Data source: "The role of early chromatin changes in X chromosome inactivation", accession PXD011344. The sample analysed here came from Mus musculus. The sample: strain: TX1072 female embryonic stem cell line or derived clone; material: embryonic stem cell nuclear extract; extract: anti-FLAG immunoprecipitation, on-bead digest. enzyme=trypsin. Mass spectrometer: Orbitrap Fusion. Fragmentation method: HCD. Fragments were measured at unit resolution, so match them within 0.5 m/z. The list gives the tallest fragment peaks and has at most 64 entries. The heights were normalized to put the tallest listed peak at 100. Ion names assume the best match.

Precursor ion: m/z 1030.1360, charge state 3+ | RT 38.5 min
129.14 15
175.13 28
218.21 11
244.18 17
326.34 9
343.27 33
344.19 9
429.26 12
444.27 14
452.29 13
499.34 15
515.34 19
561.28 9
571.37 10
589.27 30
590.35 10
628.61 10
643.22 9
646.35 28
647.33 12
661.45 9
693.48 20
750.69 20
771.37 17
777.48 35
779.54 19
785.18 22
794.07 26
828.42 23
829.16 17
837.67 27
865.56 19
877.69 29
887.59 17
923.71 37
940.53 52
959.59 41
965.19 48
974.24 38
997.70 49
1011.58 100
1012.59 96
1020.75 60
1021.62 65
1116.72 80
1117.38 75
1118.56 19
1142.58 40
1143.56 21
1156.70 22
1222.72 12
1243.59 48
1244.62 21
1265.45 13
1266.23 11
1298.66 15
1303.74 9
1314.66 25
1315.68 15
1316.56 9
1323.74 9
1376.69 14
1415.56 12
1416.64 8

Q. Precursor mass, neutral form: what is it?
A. A neutral mass of 3087.386 Da follows from (m/z − 1.00728) × 3.

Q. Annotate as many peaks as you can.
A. 175.13 = y1; 343.27 = y3; 444.27 = y4; 515.34 = y5; 646.35 = y6; 777.48 = y7; 940.53 = y8; 1011.58 = y9; 1142.58 = y10; 1243.59 = y11; 1314.66 = y12; 1415.56 = y13; 244.18 = b2; 452.29 = b4; 589.27 = b5; 750.69 = b14²⁺; 794.07 = b15²⁺; 837.67 = b16²⁺; 923.71 = b18²⁺; 974.24 = b19²⁺; 1156.70 = b22²⁺; 571.37 = b5-H2O; 828.42 = b16-H2O²⁺; 965.19 = b19-H2O²⁺; 693.48 = b13²⁺ or b20³⁺; 590.35 = b5 13C; 647.33 = y6 13C; 1143.56 = y10 13C; 1244.62 = y11 13C; 1315.68 = y12 13C; 1416.64 = y13 13C

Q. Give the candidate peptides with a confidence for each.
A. DKAHHPLSGSPEENSSTATMAYMMATPAR
ID confidence: 99%
Other candidates: n/a

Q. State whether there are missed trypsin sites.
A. 1, after K2.